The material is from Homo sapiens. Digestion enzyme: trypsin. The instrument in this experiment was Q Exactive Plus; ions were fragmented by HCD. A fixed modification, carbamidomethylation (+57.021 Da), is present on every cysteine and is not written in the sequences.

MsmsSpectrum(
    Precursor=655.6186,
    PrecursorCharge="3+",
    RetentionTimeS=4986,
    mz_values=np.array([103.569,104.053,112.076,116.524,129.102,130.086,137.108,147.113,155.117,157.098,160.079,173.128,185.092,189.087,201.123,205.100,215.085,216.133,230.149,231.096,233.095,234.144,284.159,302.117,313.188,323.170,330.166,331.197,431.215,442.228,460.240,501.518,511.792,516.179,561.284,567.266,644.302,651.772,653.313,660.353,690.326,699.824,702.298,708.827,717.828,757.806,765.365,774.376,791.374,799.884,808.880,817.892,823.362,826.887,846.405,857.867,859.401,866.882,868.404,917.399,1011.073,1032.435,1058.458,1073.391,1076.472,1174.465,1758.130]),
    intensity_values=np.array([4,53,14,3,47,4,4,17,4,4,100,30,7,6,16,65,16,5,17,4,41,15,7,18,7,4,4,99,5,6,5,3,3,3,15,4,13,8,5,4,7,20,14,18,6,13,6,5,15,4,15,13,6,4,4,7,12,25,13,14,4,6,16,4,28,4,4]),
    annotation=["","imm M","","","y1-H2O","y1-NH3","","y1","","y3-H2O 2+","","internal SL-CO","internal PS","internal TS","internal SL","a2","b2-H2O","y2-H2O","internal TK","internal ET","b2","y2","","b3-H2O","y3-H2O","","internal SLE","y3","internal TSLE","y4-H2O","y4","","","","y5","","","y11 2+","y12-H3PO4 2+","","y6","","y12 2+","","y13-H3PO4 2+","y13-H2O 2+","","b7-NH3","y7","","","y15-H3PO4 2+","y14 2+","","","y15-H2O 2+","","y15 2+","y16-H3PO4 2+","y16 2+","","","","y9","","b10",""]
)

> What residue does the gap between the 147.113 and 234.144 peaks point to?
A gap of 87.031 fits serine (S), residue mass 87.032.

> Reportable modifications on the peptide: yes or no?
Yes. To report: phosphorylation on S9.

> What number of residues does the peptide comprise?
Length: 17 residues.

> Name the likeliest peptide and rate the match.
MTSLETKTS[Phospho]DTETEPSK (probable, 85%); else MTSLETKT[Phospho]SDTETEPSK (unlikely, 10%)
Positional isomers that this scan does not fully resolve.